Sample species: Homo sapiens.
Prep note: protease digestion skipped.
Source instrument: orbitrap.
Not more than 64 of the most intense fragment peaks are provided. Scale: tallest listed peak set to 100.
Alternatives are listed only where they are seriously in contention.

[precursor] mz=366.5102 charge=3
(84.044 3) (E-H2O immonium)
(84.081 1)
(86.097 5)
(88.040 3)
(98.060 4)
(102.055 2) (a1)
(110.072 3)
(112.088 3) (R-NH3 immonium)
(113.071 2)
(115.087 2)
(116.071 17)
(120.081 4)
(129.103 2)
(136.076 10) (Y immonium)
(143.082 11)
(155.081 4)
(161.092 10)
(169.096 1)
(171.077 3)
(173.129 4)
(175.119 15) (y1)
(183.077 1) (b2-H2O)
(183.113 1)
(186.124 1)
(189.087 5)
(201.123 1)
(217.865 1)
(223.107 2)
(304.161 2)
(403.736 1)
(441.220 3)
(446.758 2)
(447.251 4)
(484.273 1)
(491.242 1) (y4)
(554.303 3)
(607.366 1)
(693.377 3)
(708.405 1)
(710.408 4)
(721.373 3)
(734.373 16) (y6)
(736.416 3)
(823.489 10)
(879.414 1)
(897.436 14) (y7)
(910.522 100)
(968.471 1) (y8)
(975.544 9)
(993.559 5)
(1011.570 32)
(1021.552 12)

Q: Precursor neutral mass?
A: Applying (m/z − 1.00728) × 3 yields 1096.509 Da.

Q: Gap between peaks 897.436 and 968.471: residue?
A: The distance between the peaks is 71.035, which fits the residue mass of alanine (A), 71.037.

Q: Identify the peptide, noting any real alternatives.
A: EAYSRMANR - 99%
Probably mixed in: STSIRIHER, charge 3, m/z 366.87; its peaks: b2 = 189.087, y2 = 304.161, y3 = 441.220, y4 = 554.303, y5 = 710.408, y6 = 823.489, y7 = 910.522, y8 = 1011.570